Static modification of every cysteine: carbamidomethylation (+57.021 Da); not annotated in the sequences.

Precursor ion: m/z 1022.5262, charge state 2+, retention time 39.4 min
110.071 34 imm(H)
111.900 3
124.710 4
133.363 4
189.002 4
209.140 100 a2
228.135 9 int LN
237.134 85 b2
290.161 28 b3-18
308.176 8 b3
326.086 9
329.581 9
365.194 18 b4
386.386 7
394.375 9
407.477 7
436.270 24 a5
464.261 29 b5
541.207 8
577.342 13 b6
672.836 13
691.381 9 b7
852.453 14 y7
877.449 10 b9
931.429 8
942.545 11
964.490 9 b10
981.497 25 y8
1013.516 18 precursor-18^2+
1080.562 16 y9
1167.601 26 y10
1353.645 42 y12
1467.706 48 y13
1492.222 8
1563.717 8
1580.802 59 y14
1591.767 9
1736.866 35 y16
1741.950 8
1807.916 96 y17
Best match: HVAGVLNGESVETSVLNYR
Confidence: confident
PTMs: none
Molecular formula: C88H142N26O30
Mass error: -0.3 ppm
Explained intensity: 85%
Precursor neutral mass: 2043.038 Da

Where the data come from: Recorded for this sample: run type: standard. Dissociation method: HCD. Origin: chemical peptide synthesis.